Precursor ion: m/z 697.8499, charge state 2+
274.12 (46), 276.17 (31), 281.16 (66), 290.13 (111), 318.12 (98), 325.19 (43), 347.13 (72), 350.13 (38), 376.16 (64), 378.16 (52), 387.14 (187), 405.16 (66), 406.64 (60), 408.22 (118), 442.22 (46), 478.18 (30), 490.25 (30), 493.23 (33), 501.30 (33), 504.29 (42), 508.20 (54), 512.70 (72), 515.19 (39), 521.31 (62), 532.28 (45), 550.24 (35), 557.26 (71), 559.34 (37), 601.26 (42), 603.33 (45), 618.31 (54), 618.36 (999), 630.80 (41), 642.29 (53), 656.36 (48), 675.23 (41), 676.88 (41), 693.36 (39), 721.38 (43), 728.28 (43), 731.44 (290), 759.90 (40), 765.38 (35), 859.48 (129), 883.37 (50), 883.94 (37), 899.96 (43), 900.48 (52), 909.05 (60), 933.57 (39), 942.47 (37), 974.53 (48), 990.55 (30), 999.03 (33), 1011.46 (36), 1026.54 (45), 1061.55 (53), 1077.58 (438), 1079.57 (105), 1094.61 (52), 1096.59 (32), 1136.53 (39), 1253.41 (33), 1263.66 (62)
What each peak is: 618.36 y5; 1077.58 y9; 731.44 y6; 387.14 b3-H2O; 408.22 y3; 290.13 a2; 318.12 b2; 405.16 b3; 1263.66 y10; 521.31 y4; 274.12 int(WS); 325.19 int(PLN); 504.29 y4-NH3; 990.55 y8
Putative peptide: MWSMQIPLNFK - 99%
PTMs: none | Theoretical neutral mass: 1393.6886 Da | Mass error: -2.4 ppm | Intensity explained: 52% | Bond coverage: 7 of 10 | From protein: Matrilysin (Mmp7, Q10738) | Position in protein: 135-145 | Protein's organism: Mus musculus | Precursor neutral mass: 1393.685 Da

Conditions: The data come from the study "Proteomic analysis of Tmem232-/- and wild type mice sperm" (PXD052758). Organism(s): Mus musculus. Sample conditions: material: sperm from caudal epididymis; time: 8 weeks old; multiplexed genotypes: Tmem232 knockout and wild type. Protein digestion was performed with trypsin. Instrument for these spectra: timsTOF Pro. The peak lists were processed by MaxQuant, which moves fragments of known charge to their 1+ m/z.